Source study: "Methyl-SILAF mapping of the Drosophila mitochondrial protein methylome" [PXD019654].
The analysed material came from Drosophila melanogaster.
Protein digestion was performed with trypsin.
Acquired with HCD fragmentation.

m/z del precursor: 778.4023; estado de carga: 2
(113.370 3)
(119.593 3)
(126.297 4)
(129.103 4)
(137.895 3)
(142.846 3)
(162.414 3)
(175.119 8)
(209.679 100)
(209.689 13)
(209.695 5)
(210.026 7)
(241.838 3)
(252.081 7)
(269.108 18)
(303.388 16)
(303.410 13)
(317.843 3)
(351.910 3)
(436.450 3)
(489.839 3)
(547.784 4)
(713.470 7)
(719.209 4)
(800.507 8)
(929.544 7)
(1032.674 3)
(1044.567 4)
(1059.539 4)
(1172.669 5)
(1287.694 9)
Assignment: MHDKDESPSLLKR (almost certain, 99%)
Mods: none
Monoisotopic mass: 1554.7824 Da
Precursor error: +4.9 ppm
Share of listed intensity explained: 23%
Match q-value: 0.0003
Protein match: Isoform B of Electrogenic aspartate/glutamate antiporter Aralar, mitochondrial (Aralar, Q9VA73-3)
Taxon: Drosophila melanogaster
Stretches of unproven order: M1-H2, P8-K12
Interpreted peaks:
175.119,y1
269.108,b2
713.470,y6
800.507,y7
929.544,y8
1044.567,y9
1172.669,y10
1287.694,y11